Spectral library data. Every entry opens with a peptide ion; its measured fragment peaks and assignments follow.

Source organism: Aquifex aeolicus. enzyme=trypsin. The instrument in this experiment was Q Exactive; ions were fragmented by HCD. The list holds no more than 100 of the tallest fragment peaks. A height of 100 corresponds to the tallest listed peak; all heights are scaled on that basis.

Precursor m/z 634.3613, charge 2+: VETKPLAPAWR
173.129 68
175.119 5 y1
187.071 4
201.124 33 a2
212.140 8 TK-H2O internal
226.119 2
229.118 12 b2
230.150 29 TK internal
231.114 3
244.130 3
245.077 3
249.122 2
261.156 9
273.135 3
282.180 2 PLA internal
323.169 2
330.165 13 b3
341.181 3 ETK-H2O internal
359.192 2 ETK internal
360.223 4
405.735 9 y7(2+)
410.618 2
431.140 2
440.254 4 b4-H2O
469.782 3 y8(2+)
489.266 4
496.261 3
520.811 3
529.289 11 y4
535.069 2
560.202 3
600.325 5 y5
604.294 5
701.414 4
713.412 4 y6
714.405 3
790.362 17
806.316 2
810.463 100 y7
906.466 5
937.426 15
1039.604 7 y9
1048.463 7
1066.468 23
Match confidence: firm, 99%

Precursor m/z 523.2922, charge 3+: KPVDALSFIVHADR
155.081 8
157.134 15
158.092 8 y1-NH3
159.092 11
167.055 22
169.052 16
169.133 28
175.119 44 y1
181.061 9
181.097 11 y3(2+)
183.149 12
185.165 17
197.128 18
199.181 30
200.139 11
201.123 11
207.113 8
213.159 10
215.139 17
217.082 15
227.175 21
228.135 10
229.118 10
233.166 8
235.109 13
245.077 14
249.624 22 y4(2+)
265.158 10
272.172 8
283.048 17
284.048 8
288.203 15
290.149 8 y2
290.678 10
299.062 23
299.162 9 y5(2+)
300.063 27
301.059 100
303.057 53
312.155 22 PVD internal
319.111 9
319.172 24
346.972 12
347.218 10
348.973 13
361.027 14
361.183 30 y3
363.022 9
371.707 11
373.222 8
383.193 20 PVDA internal
392.730 13
417.032 15
419.036 36
432.257 33
466.251 8
467.260 8
480.924 8
487.305 8
498.243 59 y4
517.615 11 precursor-NH3(3+)
529.306 14
546.301 71
557.266 12
564.815 8 y10(2+)
570.330 11
580.346 15
597.309 59 y5
601.401 11
623.336 8
624.358 9
645.356 9
659.385 59
693.407 9
703.380 24
704.382 29
710.395 20 y6
713.380 17
720.890 9
721.413 10
724.501 9
729.452 9
730.470 13
731.485 8
742.409 28
758.452 29
794.441 27
812.454 28
816.465 18
817.473 39
840.473 8 b8-H2O
857.464 19 y7
858.473 41 b8
911.520 16
930.560 9
944.497 35 y8
971.562 14 b9
1057.581 15 y9
1119.476 11
1243.646 17 y11
Match confidence: firm, 99%

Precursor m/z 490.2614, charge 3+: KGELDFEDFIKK
155.081 7
157.133 6
158.927 5
159.077 8 GE-CO internal
159.091 8
171.520 6
175.119 18
186.088 8
187.071 17 GE internal
187.087 6
197.129 8
201.124 19
207.111 6
215.139 8
219.149 42
221.991 6
233.165 16
235.108 22 DF-CO internal
242.186 16 IK internal
247.144 21
249.124 8 FE-CO internal
257.197 11 y2-H2O
263.103 25 DF internal
268.184 19 y4(2+)
275.208 34 y2
277.119 16 FE internal
306.581 6
315.168 11 b3
325.697 7 y5(2+)
361.497 6
376.185 9 LDF internal
381.214 9 y6-H2O(2+)
388.219 56
388.292 25 y3
392.147 17 DFE internal
411.225 7 b4-NH3
418.994 13
419.994 38
428.250 23 b4
445.743 7
463.753 11 y7(2+)
484.588 20 precursor-NH3(3+)
487.285 14
505.237 8
525.270 8 b5-H2O
526.254 38 b5-NH3
535.361 31 y4
543.276 100 b5
586.348 9
632.387 8
650.388 83 y5
662.351 11 a6
670.841 16 y11(2+)
690.346 51 b6
733.429 44
736.390 7
750.407 8
761.421 18 y6-H2O
779.431 39 y6
779.890 8
819.392 18 b7
834.869 7
880.496 9
926.493 12 y7
934.417 18 b8
979.450 7
1041.524 7 y8
1042.526 8 y8 M+1
1081.503 7
Match confidence: firm, 99%